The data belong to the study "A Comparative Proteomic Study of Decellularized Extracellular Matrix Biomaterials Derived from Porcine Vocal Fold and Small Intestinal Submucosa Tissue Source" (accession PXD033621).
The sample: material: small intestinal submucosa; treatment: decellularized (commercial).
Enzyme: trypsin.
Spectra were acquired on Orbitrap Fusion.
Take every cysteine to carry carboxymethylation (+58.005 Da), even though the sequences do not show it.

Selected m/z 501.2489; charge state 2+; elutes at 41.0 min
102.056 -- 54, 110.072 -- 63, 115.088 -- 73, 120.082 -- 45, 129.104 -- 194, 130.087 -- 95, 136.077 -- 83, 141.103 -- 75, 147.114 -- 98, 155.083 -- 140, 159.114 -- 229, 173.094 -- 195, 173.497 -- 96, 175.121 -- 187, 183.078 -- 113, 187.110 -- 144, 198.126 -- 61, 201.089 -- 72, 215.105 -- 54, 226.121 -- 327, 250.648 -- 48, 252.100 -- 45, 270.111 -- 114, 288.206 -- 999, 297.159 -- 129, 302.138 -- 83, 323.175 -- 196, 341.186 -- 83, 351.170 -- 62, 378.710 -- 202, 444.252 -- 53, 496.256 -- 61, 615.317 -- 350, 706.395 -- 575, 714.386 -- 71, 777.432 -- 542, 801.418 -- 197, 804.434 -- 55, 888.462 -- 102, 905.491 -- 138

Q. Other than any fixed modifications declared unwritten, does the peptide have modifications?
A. No, none to report.

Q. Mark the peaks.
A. 175.121: y1, 288.206: y2, 250.648: y4 2+, 615.317: y5, 714.386: y6, 801.418: y7, 201.089: b2, 183.078: b2-H2O, 270.111: b3-H2O, 102.056: a1, 173.094: a2, 302.138: int SVD

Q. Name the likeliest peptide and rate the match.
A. EASVDPDLR - 99%

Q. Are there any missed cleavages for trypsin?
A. Zero missed sites.

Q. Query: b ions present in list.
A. b2.

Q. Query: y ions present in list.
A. y1, y2, y4, y5, y6 and y7.

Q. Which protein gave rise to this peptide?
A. Sepiapterin reductase (SPR, A0A480ZCU6), residues 217 to 225; it is shared, with other genes numbering 5.